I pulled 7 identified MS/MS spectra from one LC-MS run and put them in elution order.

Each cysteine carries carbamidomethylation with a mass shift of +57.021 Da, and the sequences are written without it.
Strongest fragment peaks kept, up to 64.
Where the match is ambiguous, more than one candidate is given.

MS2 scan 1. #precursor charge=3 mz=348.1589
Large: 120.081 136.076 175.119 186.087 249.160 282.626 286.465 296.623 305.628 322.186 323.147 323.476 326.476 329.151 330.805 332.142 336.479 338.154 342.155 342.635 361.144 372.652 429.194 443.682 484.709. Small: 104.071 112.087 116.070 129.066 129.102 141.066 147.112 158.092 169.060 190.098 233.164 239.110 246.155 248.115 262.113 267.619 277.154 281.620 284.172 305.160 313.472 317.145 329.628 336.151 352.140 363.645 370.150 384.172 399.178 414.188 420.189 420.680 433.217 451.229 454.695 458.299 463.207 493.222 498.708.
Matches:
- GQIPASEFR plus a calcium ion in place of two protons (+37.947 Da), site not determined, fairly high
Peaks accounted for:
mz,ion
175.12,y1
322.19,y2
372.65,y6^2
429.19,y7^2
286.47,y7^3
493.22,y8^2
329.15,y8^3
186.09,b2
305.16,y2-NH3
363.65,y6-H2O^2
420.19,y7-H2O^2
420.68,y7-NH3^2
484.71,y8-NH3^2
169.06,b2-NH3
158.09,a2
342.16,p-H2O^3
112.09,R-NH3 immonium
120.08,F immonium

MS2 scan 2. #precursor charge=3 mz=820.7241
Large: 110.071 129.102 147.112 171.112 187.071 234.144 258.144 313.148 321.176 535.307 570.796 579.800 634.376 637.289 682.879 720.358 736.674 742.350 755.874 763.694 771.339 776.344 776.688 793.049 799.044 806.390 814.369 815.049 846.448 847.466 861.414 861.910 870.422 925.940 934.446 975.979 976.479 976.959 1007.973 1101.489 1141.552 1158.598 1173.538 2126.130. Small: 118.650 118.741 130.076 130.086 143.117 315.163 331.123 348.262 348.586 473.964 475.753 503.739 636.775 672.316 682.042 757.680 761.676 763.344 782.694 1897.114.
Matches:
- IGSGEM[+15.9949]QQTASGHPNTPDVTLSSK picked at isotope +2, high
Modified residues: oxidation on M6
Peaks accounted for:
mz,ion
147.11,y1
234.14,y2
321.18,y3
535.31,y5
634.38,y6
846.45,y8
1158.60,y11
579.80,y11^2
720.36,y14^2
755.87,y15^2
806.39,y16^2
870.42,y17^2
934.45,y18^2
1007.97,y19^2
763.34,y22^3
171.11,b2
258.14,b3
315.16,b4
129.10,y1-H2O
130.09,y1-NH3
570.80,y11-H2O^2
861.41,y17-H2O^2
861.91,y17-NH3^2
925.94,y18-NH3^2
975.98,y19-CH4SO^2
143.12,a2
814.37,p-NH3^3
187.07,GE internal
313.15,PNT internal
331.12,GSGE internal
110.07,H immonium
976.48,y19-CH4SO^2+i

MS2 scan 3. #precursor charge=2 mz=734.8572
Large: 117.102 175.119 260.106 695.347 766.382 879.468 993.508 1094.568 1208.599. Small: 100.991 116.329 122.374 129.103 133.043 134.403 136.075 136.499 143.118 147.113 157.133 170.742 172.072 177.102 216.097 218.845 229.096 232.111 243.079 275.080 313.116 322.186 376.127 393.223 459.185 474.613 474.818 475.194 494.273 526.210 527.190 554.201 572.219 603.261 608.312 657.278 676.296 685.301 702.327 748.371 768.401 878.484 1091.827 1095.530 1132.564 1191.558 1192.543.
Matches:
- VCNTNIASNTAFR picked at isotope +1, high
Modified residues: only the fixed ones
Peaks accounted for:
mz,ion
175.12,y1
322.19,y2
393.22,y3
494.27,y4
608.31,y5
695.35,y6
766.38,y7
879.47,y8
993.51,y9
1094.57,y10
1208.60,y11
260.11,b2
475.19,b4
702.33,b6
748.37,y7-H2O
1191.56,y11-NH3
676.30,y12-NH3^2
572.22,b5-NH3
685.30,b6-NH3
232.11,a2
216.10,NT internal
275.08,CN internal
376.13,CNT internal
133.04,C(cam) immonium

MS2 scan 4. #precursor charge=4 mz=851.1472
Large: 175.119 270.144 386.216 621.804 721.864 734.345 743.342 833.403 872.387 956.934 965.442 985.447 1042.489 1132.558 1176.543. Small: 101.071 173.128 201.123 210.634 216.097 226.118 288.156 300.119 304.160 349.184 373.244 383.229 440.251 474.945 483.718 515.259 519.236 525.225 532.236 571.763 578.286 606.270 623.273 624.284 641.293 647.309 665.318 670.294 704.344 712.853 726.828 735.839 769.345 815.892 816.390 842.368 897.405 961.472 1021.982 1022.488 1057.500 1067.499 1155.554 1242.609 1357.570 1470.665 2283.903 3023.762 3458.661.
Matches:
- EHTSSVQQSASSQLPSDPQTQSQQVSNQTER picked at isotope +2, fairly high
Modified residues: none
Peaks accounted for:
mz,ion
175.12,y1
304.16,y2
647.31,y5
734.35,y6
833.40,y7
961.47,y8
1176.54,y10
815.89,y14^2
965.44,y17^2
1021.98,y18^2
641.29,b6
769.35,b7
897.41,b8
571.76,b11^2
1470.67,b14
735.84,b14^2
515.26,y4-H2O
816.39,y7-NH3
956.93,y17-NH3^2
623.27,b6-H2O
483.72,b9-H2O^2
519.24,b10-H2O^2
606.27,b12-H2O^2
670.29,b13-H2O^2
726.83,b14-H2O^2
300.12,PSD internal
525.23,PSDPQ internal
101.07,Q immonium
1022.49,y18^2+i

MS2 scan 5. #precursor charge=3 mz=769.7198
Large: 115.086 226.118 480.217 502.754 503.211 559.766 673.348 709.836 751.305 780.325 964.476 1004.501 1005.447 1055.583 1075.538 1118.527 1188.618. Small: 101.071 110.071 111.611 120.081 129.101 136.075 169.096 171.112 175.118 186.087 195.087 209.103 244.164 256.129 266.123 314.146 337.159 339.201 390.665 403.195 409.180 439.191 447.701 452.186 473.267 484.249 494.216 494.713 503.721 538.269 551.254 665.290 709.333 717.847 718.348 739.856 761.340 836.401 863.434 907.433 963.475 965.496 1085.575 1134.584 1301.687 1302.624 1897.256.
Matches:
- HAEAAANDPQIIAPAYAETQPK picked at isotope +1, high
Modified residues: none
Peaks accounted for:
mz,ion
244.16,y2
473.27,y4
673.35,y6
836.40,y7
907.43,y8
1004.50,y9
502.75,y9^2
1075.54,y10
538.27,y10^2
1188.62,y11
1301.69,y12
209.10,b2
409.18,b4
480.22,b5
551.25,b6
665.29,b7
780.33,b8
390.67,b8^2
439.19,b9^2
1005.45,b10
1118.53,b11
559.77,b11^2
1302.62,b13
129.10,y1-H2O
494.22,b10-H2O^2
494.71,b10-NH3^2
169.10,AP internal
186.09,AN internal
226.12,PQ internal
339.20,PQI internal
403.20,APAY internal
101.07,Q immonium
110.07,H immonium
136.08,Y immonium

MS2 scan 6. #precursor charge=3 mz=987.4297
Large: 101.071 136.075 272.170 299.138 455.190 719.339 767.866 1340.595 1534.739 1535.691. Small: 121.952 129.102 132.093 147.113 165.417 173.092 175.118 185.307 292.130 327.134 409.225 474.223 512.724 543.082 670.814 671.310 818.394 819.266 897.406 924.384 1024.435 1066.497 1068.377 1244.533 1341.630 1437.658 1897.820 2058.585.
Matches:
- YYQAGSSEM[+15.9949]YGATPPPQDEDTVFHPR picked at isotope +1, fairly high
Modified residues: oxidation on M9
Peaks accounted for:
mz,ion
175.12,y1
272.17,y2
409.23,y3
670.81,y11^2
1437.66,y12
719.34,y12^2
1534.74,y13
767.87,y13^2
818.39,y14^2
327.13,b2
455.19,b3
1244.53,y23-NH3^2
299.14,a2
173.09,AT internal
292.13,YQ internal
101.07,Q immonium
136.08,Y immonium
671.31,y11^2+i

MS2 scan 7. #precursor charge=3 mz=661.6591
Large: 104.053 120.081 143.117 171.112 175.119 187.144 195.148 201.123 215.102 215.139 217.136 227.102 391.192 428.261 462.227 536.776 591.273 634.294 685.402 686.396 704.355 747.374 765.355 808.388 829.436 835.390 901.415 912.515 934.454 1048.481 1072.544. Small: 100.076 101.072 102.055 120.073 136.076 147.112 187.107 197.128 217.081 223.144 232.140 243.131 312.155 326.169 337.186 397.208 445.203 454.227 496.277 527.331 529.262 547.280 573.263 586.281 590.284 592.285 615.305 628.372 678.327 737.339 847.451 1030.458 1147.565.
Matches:
- TLADQGVTDFVMLEATDR picked at isotope +1, high
Modified residues: none
Peaks accounted for:
mz,ion
175.12,y1
391.19,y3
462.23,y4
591.27,y5
704.36,y6
835.39,y7
934.45,y8
215.14,b2
529.26,b5
586.28,b6
901.42,b9
1048.48,b10
1147.57,b11
445.20,y4-NH3
573.26,y5-H2O
197.13,b2-H2O
187.14,a2
201.12,VT internal
217.08,TD internal
243.13,LE internal
101.07,Q immonium
102.06,E immonium
104.05,M immonium
120.08,F immonium

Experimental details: Derived from Marchantia polymorpha. Sample conditions: run type: fraction series; material: thallus with rhizoids; pooled conditions: Tak-1, Tak-2, Mpfer-1, Mpmri-1; extract: strong cation exchange fractionation; fraction: SCX fraction 6. Digestion was done with trypsin. For these measurements the instrument was Q Exactive Plus and fragmentation was done by HCD.